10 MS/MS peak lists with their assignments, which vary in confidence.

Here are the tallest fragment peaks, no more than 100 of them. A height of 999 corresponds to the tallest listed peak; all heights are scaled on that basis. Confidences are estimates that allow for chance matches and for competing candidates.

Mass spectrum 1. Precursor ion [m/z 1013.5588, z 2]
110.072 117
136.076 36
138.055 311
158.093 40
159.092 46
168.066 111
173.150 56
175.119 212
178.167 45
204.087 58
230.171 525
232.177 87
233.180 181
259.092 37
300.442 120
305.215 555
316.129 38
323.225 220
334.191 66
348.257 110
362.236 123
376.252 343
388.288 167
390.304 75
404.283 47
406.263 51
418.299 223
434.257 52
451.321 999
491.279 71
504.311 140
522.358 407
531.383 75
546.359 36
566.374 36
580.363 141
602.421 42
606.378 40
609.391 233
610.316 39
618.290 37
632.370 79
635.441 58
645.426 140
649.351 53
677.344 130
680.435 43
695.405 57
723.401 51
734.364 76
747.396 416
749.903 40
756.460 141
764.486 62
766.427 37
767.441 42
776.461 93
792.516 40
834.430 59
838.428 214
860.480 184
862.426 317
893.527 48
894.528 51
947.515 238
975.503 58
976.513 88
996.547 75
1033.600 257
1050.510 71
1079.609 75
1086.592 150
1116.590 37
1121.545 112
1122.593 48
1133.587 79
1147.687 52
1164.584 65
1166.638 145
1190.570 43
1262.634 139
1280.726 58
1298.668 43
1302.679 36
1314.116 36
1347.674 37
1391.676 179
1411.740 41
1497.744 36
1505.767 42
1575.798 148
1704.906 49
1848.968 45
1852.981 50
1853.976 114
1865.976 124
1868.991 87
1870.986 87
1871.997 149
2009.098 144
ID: (+304.21)-AQQN(+0.98)LSWEEIAK(+304.21)
Confidence: 99%
Error: +0.1 ppm
Share of listed intensity explained: 37%
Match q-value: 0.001
Source protein: 2-methoxy-6-polyprenyl-1,4-benzoquinol methylase, mitochondrial (COQ5, Q5HYK3)
Neutral mass: 2025.103 Da
Fragment assignments: 451.321 (y1+) | 522.358 (y2+) | 635.441 (y3+) | 764.486 (y4+) | 893.527 (y5+) | 1079.609 (y6+) | 1166.638 (y7+) | 376.252 (b1+) | 504.311 (b2+) | 632.370 (b3+) | 747.396 (b4+) | 860.480 (b5+) | 947.515 (b6+) | 1133.587 (b7+) | 1262.634 (b8+) | 1391.676 (b9+) | 1575.798 (b11+) | 348.257 (a1+) | 159.092 (imm. W) | 305.215 (tag ion) | 894.528 (y5+ 13C)

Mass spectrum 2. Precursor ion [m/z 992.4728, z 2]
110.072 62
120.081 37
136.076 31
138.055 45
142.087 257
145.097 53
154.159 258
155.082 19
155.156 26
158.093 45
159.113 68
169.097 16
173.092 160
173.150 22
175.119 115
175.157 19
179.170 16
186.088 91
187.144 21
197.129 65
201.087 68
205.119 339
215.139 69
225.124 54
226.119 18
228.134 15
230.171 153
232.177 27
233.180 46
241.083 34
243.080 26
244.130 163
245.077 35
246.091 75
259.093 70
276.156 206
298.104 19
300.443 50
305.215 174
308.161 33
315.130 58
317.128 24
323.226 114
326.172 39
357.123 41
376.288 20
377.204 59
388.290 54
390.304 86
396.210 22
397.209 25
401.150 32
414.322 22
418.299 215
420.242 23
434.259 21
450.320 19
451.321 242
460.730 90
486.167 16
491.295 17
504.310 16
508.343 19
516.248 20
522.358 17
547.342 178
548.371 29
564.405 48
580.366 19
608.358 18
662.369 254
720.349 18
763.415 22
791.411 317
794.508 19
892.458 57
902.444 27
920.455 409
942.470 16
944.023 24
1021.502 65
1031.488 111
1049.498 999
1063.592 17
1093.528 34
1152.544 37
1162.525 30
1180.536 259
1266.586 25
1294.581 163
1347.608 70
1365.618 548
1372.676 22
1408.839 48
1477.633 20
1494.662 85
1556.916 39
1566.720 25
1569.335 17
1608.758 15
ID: [+304.2071]-EIDEEC[+71.0371]RGEESRR selected as M+1
Confidence: 30%
Lower-ranked matches: other (confidence 70%)
Neutral mass: 1982.931 Da (M+1 peak)
Fragment assignments: 175.119 (y1+) | 434.259 (b1+) | 547.342 (b2+) | 662.369 (b3+) | 791.411 (b4+) | 920.455 (b5+) | 158.093 (y1-NH3+) | 902.444 (b5-H2O+) | 763.415 (a4+) | 892.458 (a5+) | 305.215 (tag ion)

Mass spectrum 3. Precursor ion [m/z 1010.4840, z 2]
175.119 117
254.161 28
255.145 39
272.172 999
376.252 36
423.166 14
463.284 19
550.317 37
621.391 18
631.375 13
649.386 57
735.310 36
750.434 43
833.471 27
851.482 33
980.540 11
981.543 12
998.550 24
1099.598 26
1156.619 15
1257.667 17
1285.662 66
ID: [+304.2071]-ASSVTTFTGEPNTC[+47.9847]PR
Confidence: 40%
Lower-ranked matches: other (confidence 60%)
Neutral mass: 2018.953 Da
Fragment assignments: 175.119 (y1+) | 272.172 (y2+) | 423.166 (y3+) | 735.310 (y6+) | 376.252 (b1+) | 463.284 (b2+) | 550.317 (b3+) | 649.386 (b4+) | 750.434 (b5+) | 851.482 (b6+) | 998.550 (b7+) | 1099.598 (b8+) | 1156.619 (b9+) | 1285.662 (b10+) | 254.161 (y2-H2O+) | 255.145 (y2-NH3+) | 631.375 (b4-H2O+) | 833.471 (b6-H2O+) | 980.540 (b7-H2O+) | 621.391 (a4+) | 1257.667 (a10+) | 981.543 (b7-H2O+ 13C)

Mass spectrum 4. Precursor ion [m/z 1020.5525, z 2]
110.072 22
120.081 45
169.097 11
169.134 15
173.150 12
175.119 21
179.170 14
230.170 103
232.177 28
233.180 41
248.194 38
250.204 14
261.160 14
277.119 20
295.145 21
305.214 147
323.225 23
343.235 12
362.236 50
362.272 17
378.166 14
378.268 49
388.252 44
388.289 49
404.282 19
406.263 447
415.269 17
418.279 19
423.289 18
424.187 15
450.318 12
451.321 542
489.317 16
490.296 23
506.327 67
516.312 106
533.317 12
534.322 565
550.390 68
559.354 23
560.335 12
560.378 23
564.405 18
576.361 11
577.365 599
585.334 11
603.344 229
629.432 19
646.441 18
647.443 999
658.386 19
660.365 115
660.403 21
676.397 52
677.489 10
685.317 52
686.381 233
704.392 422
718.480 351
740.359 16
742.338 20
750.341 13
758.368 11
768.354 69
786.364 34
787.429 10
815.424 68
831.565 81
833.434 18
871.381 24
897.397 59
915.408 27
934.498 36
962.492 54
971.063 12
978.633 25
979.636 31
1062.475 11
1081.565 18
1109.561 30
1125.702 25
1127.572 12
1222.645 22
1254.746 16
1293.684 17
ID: [+304.2071]-TQC[+47.9847]TEFFLAPVK[+304.2071]
Confidence: 40%
Lower-ranked matches: other (confidence 60%)
Neutral mass: 2039.090 Da
Fragment assignments: 451.321 (y1+) | 550.390 (y2+) | 647.443 (y3+) | 718.480 (y4+) | 831.565 (y5+) | 978.633 (y6+) | 1125.702 (y7+) | 1254.746 (y8+) | 406.263 (b1+) | 534.322 (b2+) | 685.317 (b3+) | 786.364 (b4+) | 915.408 (b5+) | 1062.475 (b6+) | 629.432 (y3-H2O+) | 516.312 (b2-H2O+) | 768.354 (b4-H2O+) | 897.397 (b5-H2O+) | 378.268 (a1+) | 506.327 (a2+) | 758.368 (a4+) | 169.097 (internal-AP) | 261.160 (internal-FL) | 277.119 (internal-EF) | 295.145 (internal-FF) | 378.166 (internal-TEF) | 424.187 (internal-EFF) | 120.081 (imm. F) | 305.214 (tag ion) | 979.636 (y6+ 13C)

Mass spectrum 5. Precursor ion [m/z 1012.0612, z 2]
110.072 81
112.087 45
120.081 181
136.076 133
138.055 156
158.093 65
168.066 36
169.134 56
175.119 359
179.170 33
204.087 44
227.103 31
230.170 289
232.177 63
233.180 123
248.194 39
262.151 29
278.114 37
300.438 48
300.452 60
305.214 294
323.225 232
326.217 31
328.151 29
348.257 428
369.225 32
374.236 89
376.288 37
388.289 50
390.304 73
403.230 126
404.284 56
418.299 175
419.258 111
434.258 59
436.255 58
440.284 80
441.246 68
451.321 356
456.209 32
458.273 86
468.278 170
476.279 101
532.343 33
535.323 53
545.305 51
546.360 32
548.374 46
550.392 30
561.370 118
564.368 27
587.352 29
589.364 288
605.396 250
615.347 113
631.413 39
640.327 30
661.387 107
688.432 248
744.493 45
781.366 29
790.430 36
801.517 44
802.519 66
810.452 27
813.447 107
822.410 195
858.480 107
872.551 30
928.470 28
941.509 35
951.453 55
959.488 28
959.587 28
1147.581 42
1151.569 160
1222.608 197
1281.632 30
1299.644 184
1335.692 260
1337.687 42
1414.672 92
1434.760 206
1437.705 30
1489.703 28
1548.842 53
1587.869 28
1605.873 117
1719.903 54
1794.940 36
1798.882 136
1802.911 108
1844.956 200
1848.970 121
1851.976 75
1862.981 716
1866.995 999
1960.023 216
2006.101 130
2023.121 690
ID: (+304.21)-NGLVIASLENYSPVSR
Confidence: 99%
Error: +0.4 ppm
Share of listed intensity explained: 32%
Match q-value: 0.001
Source protein: Cytochrome b-c1 complex subunit 2, mitochondrial (UQCRC2, P22695)
Neutral mass: 2022.108 Da
Termini: one end was not made by the enzyme
Fragment assignments: 175.119 (y1+) | 262.151 (y2+) | 458.273 (y4+) | 545.305 (y5+) | 822.410 (y7+) | 951.453 (y8+) | 1151.569 (y10+) | 1222.608 (y11+) | 1335.692 (y12+) | 1434.760 (y13+) | 419.258 (b1+) | 476.279 (b2+) | 589.364 (b3+) | 688.432 (b4+) | 801.517 (b5+) | 872.551 (b6+) | 959.587 (b7+) | 158.093 (y1-NH3+) | 441.246 (y4-NH3+) | 561.370 (a3+) | 2023.121 (precursor+) | 112.087 (imm. R-NH3) | 136.076 (imm. Y) | 305.214 (tag ion)

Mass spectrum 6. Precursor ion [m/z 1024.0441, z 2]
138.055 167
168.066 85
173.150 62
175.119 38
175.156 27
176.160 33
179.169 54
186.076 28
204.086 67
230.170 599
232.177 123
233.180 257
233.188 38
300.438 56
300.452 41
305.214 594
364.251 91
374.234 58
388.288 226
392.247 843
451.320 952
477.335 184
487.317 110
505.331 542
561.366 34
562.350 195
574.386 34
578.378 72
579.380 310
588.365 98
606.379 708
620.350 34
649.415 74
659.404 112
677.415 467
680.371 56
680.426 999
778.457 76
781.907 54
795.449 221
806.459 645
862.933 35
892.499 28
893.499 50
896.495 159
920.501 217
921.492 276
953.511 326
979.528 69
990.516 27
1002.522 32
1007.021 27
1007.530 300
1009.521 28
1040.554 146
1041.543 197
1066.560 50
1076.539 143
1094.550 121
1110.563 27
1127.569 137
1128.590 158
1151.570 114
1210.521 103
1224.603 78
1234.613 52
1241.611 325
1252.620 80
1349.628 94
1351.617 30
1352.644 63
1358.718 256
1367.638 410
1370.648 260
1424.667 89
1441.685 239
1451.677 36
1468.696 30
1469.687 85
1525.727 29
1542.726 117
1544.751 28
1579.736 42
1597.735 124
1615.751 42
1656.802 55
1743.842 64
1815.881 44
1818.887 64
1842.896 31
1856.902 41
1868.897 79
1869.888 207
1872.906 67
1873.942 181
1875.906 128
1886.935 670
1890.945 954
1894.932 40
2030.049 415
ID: (+304.21)-SLTAENSSGTDTQK(+304.21)
Confidence: 99%
Error: +0.5 ppm
Share of listed intensity explained: 63%
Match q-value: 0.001
Source protein: Titin (TTN, Q8WZ42)
Neutral mass: 2046.074 Da
Termini: one end was not made by the enzyme
Fragment assignments: 451.320 (y1+) | 579.380 (y2+) | 680.426 (y3+) | 795.449 (y4+) | 896.495 (y5+) | 953.511 (y6+) | 1040.554 (y7+) | 1127.569 (y8+) | 1241.611 (y9+) | 1370.648 (y10+) | 1441.685 (y11+) | 1542.726 (y12+) | 392.247 (b1+) | 505.331 (b2+) | 606.379 (b3+) | 677.415 (b4+) | 806.459 (b5+) | 920.501 (b6+) | 1007.530 (b7+) | 1094.550 (b8+) | 1151.570 (b9+) | 1252.620 (b10+) | 1367.638 (b11+) | 1468.696 (b12+) | 561.366 (y2-H2O+) | 562.350 (y2-NH3+) | 1110.563 (y8-NH3+) | 1224.603 (y9-NH3+) | 1352.644 (y10-H2O+) | 1424.667 (y11-NH3+) | 1525.727 (y12-NH3+) | 487.317 (b2-H2O+) | 588.365 (b3-H2O+) | 659.404 (b4-H2O+) | 990.516 (b7-NH3+) | 1076.539 (b8-H2O+) | 1234.613 (b10-H2O+) | 1349.628 (b11-H2O+) | 1451.677 (b12-NH3+) | 1579.736 (b13-NH3+) | 364.251 (a1+) | 477.335 (a2+) | 578.378 (a3+) | 649.415 (a4+) | 778.457 (a5+) | 892.499 (a6+) | 979.528 (a7+) | 1066.560 (a8+) | 305.214 (tag ion)

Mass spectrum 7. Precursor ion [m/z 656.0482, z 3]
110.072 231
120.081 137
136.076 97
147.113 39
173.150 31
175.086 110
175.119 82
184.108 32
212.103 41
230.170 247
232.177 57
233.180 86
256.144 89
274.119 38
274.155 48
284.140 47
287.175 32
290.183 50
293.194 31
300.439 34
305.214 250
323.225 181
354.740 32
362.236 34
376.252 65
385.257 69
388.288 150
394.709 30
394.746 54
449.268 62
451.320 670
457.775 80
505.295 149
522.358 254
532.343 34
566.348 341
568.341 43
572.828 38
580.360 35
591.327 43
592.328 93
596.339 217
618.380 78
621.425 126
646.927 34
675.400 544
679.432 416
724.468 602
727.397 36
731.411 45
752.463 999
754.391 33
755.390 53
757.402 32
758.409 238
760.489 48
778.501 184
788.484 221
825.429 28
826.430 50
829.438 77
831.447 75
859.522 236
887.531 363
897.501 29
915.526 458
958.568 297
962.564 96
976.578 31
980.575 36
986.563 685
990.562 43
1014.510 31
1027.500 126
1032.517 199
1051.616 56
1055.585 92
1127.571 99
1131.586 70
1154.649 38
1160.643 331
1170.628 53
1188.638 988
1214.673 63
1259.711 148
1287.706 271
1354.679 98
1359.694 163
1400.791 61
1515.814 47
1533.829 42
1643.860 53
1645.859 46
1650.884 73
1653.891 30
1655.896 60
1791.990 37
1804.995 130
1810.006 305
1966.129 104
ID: (+304.21)-AEIGIAMGS(-18.01)GTAVAK(+304.21)
Confidence: 45%
Lower-ranked matches: (+304.21)-AEIGIAMGSGT(-18.01)AVAK(+304.21) (confidence 40%); other (confidence 15%)
These differ only in where the modification sits.
Neutral mass: 1965.123 Da
Fragment assignments for the first candidate: 451.320 (y1+) | 522.358 (y2+) | 621.425 (y3+) | 976.578 (y8+) | 376.252 (b1+) | 505.295 (b2+) | 618.380 (b3+) | 675.400 (b4+) | 788.484 (b5+) | 859.522 (b6+) | 990.562 (b7+) | 1515.814 (b14+) | 958.568 (y8-H2O+) | 1160.643 (y10-H2O+) | 760.489 (a5+) | 962.564 (a7+) | 1966.129 (precursor+) | 305.214 (tag ion)

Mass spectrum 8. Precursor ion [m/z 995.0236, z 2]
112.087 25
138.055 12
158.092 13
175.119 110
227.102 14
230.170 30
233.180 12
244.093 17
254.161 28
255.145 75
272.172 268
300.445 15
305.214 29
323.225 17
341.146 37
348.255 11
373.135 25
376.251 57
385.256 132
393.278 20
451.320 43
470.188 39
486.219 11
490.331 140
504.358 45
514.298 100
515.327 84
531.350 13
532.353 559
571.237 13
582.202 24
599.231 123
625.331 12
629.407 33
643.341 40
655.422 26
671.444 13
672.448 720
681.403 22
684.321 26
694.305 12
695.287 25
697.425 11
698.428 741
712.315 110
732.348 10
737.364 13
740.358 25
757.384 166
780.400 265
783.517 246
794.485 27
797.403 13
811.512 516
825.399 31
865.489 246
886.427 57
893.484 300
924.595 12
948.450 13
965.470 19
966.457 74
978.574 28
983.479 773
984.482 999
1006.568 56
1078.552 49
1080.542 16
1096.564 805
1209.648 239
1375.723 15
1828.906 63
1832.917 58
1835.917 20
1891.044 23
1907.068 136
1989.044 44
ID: [+304.2071]-ARPC[+47.9847]IIPENEEIPR
Confidence: 40%
Lower-ranked matches: other (confidence 60%)
Neutral mass: 1988.033 Da
Fragment assignments: 175.119 (y1+) | 272.172 (y2+) | 385.256 (y3+) | 514.298 (y4+) | 643.341 (y5+) | 757.384 (y6+) | 886.427 (y7+) | 983.479 (y8+) | 1096.564 (y9+) | 1209.648 (y10+) | 376.251 (b1+) | 532.353 (b2+) | 629.407 (b3+) | 780.400 (b4+) | 893.484 (b5+) | 1006.568 (b6+) | 158.092 (y1-NH3+) | 254.161 (y2-H2O+) | 255.145 (y2-NH3+) | 625.331 (y5-H2O+) | 740.358 (y6-NH3+) | 965.470 (y8-H2O+) | 966.457 (y8-NH3+) | 1078.552 (y9-H2O+) | 515.327 (b2-NH3+) | 348.255 (a1+) | 504.358 (a2+) | 865.489 (a5+) | 978.574 (a6+) | 1989.044 (precursor+) | 227.102 (internal-PE) | 244.093 (internal-EN) | 341.146 (internal-PEN) | 373.135 (internal-ENE) | 470.188 (internal-PENE) | 486.219 (internal-NEEI) | 599.231 (internal-PENEE) | 712.315 (internal-PENEEI) | 112.087 (imm. R-NH3) | 305.214 (tag ion)

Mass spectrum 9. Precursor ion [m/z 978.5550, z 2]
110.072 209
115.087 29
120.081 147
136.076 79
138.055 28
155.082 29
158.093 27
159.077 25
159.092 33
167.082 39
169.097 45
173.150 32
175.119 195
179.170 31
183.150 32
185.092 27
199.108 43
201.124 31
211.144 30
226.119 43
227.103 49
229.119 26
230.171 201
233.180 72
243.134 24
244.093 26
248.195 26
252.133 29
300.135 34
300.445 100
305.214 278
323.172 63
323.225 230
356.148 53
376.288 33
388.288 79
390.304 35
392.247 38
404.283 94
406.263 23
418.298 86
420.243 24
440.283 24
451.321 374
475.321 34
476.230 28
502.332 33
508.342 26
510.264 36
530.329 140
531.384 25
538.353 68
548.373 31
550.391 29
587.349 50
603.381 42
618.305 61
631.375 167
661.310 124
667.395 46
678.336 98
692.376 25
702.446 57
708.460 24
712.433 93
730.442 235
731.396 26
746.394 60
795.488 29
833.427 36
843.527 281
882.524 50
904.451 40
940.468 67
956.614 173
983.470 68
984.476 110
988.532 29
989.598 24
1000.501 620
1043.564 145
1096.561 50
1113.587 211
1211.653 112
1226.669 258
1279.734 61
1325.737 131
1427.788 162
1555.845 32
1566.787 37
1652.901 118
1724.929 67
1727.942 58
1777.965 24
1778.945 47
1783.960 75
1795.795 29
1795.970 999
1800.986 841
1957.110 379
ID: (+304.21)-PQTVILPGPAPW(+15.99)GFR
Confidence: 55%
Lower-ranked matches: (+304.21)-PQTVILPGPAP(+15.99)WGFR (confidence 15%); other (confidence 30%)
These differ only in where the modification sits.
Neutral mass: 1955.095 Da
Fragment assignments for the first candidate: 175.119 (y1+) | 678.336 (y5+) | 1000.501 (y9+) | 1113.587 (y10+) | 1226.669 (y11+) | 1325.737 (y12+) | 530.329 (b2+) | 631.375 (b3+) | 730.442 (b4+) | 843.527 (b5+) | 956.614 (b6+) | 158.093 (y1-NH3+) | 661.310 (y5-NH3+) | 983.470 (y9-NH3+) | 1096.561 (y10-NH3+) | 712.433 (b4-H2O+) | 502.332 (a2+) | 603.381 (a3+) | 702.446 (a4+) | 226.119 (internal-GPA) | 252.133 (internal-PGP) | 323.172 (internal-PGPA) | 120.081 (imm. F) | 159.092 (imm. W) | 305.214 (tag ion)

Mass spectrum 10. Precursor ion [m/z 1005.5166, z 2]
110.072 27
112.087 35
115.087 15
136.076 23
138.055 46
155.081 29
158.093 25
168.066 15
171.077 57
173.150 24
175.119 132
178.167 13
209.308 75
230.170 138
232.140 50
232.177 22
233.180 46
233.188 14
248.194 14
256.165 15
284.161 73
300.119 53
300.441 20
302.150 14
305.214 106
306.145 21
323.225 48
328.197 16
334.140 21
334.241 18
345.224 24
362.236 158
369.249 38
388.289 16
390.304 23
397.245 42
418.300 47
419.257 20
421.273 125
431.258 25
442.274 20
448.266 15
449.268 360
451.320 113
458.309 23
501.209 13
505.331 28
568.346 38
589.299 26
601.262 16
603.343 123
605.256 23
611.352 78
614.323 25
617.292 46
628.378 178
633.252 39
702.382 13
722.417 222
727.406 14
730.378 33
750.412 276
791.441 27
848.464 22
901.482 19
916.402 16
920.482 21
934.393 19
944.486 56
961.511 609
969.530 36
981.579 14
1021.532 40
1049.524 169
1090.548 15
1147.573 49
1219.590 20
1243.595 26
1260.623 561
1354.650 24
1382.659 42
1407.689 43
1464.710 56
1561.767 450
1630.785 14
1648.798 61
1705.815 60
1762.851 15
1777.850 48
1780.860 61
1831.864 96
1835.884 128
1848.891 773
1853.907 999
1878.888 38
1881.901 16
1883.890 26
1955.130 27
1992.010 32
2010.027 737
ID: (+304.21)-GSPGFP(+15.99)GEP(+15.99)GYP(+15.99)GLIGR
Confidence: 75%
Lower-ranked matches: other (confidence 25%)
Neutral mass: 2009.019 Da
Fragment assignments: 175.119 (y1+) | 232.140 (y2+) | 345.224 (y3+) | 458.309 (y4+) | 628.378 (y6+) | 791.441 (y7+) | 848.464 (y8+) | 961.511 (y9+) | 1090.548 (y10+) | 1147.573 (y11+) | 1260.623 (y12+) | 1407.689 (y13+) | 1464.710 (y14+) | 1561.767 (y15+) | 1648.798 (y16+) | 362.236 (b1+) | 449.268 (b2+) | 603.343 (b4+) | 750.412 (b5+) | 920.482 (b7+) | 1049.524 (b8+) | 1219.590 (b10+) | 1382.659 (b11+) | 158.093 (y1-NH3+) | 328.197 (y3-NH3+) | 611.352 (y6-NH3+) | 944.486 (y9-NH3+) | 1243.595 (y12-NH3+) | 1630.785 (y16-H2O+) | 431.258 (b2-H2O+) | 334.241 (a1+) | 421.273 (a2+) | 722.417 (a5+) | 1021.532 (a8+) | 2010.027 (precursor+) | 155.081 (internal-PG) | 171.077 (internal-P(+15.99)G) | 284.161 (internal-P(+15.99)GL) | 300.119 (internal-P(+15.99)GE) | 302.150 (internal-PGF) | 334.140 (internal-P(+15.99)GY) | 397.245 (internal-P(+15.99)GLI) | 601.262 (internal-PGFP(+15.99)GE) | 617.292 (internal-P(+15.99)GYP(+15.99)GL) | 633.252 (internal-P(+15.99)GEP(+15.99)GY) | 112.087 (imm. R-NH3) | 136.076 (imm. Y) | 305.214 (tag ion)

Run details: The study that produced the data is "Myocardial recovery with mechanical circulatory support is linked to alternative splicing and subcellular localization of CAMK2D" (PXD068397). The sample under study is from Homo sapiens. Cleavage enzyme: trypsin. Instrument = Q Exactive HF-X. The peak lists were processed by MaxQuant, which moves fragments of known charge to their 1+ m/z.